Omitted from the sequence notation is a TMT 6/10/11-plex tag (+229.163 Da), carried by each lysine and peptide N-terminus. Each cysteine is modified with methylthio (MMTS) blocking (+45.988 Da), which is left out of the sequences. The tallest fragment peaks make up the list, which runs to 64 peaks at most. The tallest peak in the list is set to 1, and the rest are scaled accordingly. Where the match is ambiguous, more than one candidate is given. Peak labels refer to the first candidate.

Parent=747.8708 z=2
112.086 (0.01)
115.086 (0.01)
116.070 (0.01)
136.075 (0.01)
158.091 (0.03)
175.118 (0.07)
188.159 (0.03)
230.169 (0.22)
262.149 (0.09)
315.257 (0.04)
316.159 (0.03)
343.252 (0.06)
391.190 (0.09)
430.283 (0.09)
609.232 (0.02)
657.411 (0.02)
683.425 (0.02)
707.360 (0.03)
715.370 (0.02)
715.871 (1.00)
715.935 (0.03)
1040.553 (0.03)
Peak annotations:
- 175.118: y1
- 262.149: y2
- 391.190: y3
- 343.252: b1
- 430.283: b2
- 657.411: b4
- 158.091: y1-NH3
- 1040.553: b8-CH4SO
- 315.257: a1
- 715.871: prec-CH4SO²⁺
- 112.086: imm(R-NH3)
- 230.169: intact tag
Top candidate: LSLNQGM[Oxidation]DESR - very strong, 99%
Modified residues: oxidation on M7
Elemental formula: C57[13C]4H104N17[15N]O23S
Monoisotopic mass: 1493.7347 Da
Intensity explained: 89%
Backbone bonds with an ion: 6 of 10
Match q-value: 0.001
Protein match: Starch-binding domain-containing protein 1 (Stbd1, Q5FVN1)
Precursor neutral mass: 1493.727 Da
Order not shown by the fragments: L3-N4, Q5-D8

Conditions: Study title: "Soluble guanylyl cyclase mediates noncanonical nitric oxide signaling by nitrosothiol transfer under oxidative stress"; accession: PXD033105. Organisms in this study: Mus musculus and Rattus norvegicus. Protease: trypsin. The mass spectrometer used for acquisition was Q Exactive HF.